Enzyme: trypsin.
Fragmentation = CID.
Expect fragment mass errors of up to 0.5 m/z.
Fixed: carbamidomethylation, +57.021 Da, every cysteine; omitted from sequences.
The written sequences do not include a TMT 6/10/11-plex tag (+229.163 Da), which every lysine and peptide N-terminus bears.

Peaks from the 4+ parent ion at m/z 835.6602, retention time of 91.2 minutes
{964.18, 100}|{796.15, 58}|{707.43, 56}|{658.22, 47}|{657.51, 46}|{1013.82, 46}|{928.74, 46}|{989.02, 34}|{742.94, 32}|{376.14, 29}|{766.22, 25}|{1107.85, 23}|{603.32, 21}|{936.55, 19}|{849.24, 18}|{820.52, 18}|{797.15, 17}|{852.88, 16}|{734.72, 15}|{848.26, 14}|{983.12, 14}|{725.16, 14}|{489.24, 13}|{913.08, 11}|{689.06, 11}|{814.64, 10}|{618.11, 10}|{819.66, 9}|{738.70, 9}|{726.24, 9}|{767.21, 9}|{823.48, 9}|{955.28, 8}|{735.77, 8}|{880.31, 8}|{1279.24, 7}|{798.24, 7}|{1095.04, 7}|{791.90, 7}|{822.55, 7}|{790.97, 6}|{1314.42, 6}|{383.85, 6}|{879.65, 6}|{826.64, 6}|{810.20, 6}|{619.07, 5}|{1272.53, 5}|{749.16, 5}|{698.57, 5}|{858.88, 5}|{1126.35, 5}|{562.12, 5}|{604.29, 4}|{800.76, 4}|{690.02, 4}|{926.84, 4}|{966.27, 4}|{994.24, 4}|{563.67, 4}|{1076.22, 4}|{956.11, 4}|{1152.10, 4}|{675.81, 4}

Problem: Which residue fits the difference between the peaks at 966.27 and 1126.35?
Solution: The match is cysteine (C) with carbamidomethylation: gap 160.08, residue mass 160.03.

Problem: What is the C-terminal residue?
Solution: The residue is lysine (K).

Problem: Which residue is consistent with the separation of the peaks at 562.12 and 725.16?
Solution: Peak-to-peak difference 163.04; matches tyrosine (Y), residue mass 163.06.

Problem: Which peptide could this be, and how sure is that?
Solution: TCAYAPSGNYVACGGLDNICSIYNLK (99%)

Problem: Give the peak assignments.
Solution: y1 376.14; y2 489.24; y3 603.32; y4 766.22; y6 966.27; y7 1126.35; y7^2 563.67; y10^2 734.72; y13^2 848.26; y14^2 928.74; y15^2 964.18; y16^2 1013.82; y17^2 1095.04; y18^2 1152.10; y21^2 1272.53; b3 562.12; b4 725.16; b5 796.15; b10 1314.42; b12^2 742.94; b15^2 880.31; b16^2 936.55; b19^2 1107.85; y3 isotope 604.29; y4 isotope 767.21; b5 isotope 797.15

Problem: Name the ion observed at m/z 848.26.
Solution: m/z 848.26 corresponds to y13^2, i.e. the last 13 residues (GGLDNICSIYNLK), charge 2+.

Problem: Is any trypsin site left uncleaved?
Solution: No missed sites.

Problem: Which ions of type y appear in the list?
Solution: y1, y2, y3, y4, y6, y7, y10, y13, y14, y15, y16, y17, y18 and y21.